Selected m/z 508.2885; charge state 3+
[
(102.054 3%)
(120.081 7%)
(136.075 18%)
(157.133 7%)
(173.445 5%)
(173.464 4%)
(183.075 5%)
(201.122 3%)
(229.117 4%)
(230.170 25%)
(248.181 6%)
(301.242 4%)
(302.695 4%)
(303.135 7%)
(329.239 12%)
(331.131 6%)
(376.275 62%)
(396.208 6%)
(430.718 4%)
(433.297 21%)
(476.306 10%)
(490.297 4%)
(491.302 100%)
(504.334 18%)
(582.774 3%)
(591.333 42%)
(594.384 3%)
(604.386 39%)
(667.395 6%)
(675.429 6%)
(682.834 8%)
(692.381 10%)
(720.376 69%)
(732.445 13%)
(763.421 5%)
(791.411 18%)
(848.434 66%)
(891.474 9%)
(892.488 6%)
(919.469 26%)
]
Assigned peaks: y1 = 376.28; y2 = 491.30; y3 = 604.39; y3++ = 302.70; y4 = 675.43; y5 = 732.45; b1 = 329.24; b2 = 476.31; b3 = 591.33; b4 = 720.38; b5 = 791.41; b6 = 848.43; b7 = 919.47; a1 = 301.24; a4 = 692.38; a5 = 763.42; a7 = 891.47; int(LD-CO) = 201.12; int(LD) = 229.12; imm. E = 102.05; imm. F = 120.08; tag ion = 230.17
Proposed sequence: (+229.16)-VFDEAGALDK(+229.16) (high, 99%)
Modified residues: a TMT 6/10/11-plex tag on the N-terminus and a TMT 6/10/11-plex tag on K10 | Molecular formula: C63[13C]8H113N13[15N]2O21 | Theoretical neutral mass: 1521.8445 Da | Cleavages seen: 9 of 9 | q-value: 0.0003 | Protein's organism: Arabidopsis thaliana | Neutral mass: 1521.844 Da

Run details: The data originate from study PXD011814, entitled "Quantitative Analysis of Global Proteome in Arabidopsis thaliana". Sample organism: Arabidopsis thaliana. Experimental condition: material: seedling. The peptides come from proteins digested with trypsin. Recorded with HCD fragmentation (instrument: Q Exactive).